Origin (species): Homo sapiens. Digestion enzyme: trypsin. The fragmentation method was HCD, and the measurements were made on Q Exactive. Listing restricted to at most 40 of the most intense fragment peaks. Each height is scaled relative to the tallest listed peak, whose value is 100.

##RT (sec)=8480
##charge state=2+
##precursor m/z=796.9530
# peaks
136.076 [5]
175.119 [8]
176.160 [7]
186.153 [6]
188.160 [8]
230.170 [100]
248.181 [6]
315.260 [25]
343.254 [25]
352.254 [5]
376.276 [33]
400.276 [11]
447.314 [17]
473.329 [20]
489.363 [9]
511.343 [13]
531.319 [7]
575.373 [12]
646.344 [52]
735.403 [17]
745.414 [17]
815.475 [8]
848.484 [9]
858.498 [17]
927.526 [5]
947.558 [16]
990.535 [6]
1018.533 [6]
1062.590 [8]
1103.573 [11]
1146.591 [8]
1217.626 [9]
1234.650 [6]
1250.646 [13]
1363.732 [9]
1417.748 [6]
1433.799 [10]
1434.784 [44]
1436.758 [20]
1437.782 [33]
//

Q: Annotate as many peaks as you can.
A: 376.276 y1 | 447.314 y2 | 575.373 y3 | 735.403 y4 | 848.484 y5 | 947.558 y6 | 1062.590 y7 | 1250.646 y9 | 343.254 b1 | 400.276 b2 | 531.319 b3 | 646.344 b4 | 745.414 b5 | 858.498 b6 | 1018.533 b7 | 1146.591 b8 | 1217.626 b9 | 315.260 a1 | 990.535 a7 | 230.170 whole tag

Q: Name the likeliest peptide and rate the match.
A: (+229.16)-LGMDVLC(+57.02)QAK(+229.16), probability 0.90

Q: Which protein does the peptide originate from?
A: ATP-dependent RNA helicase DDX39A (DDX39A, O00148), residues 80 to 89 (not unique: other genes encoding it, 1).

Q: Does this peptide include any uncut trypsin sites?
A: There are none.

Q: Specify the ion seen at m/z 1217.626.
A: m/z 1217.626: b9, the first 9 residues (LGMDVLCQA), charge 1+.

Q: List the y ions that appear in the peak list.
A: y1, y2, y3, y4, y5, y6, y7 and y9.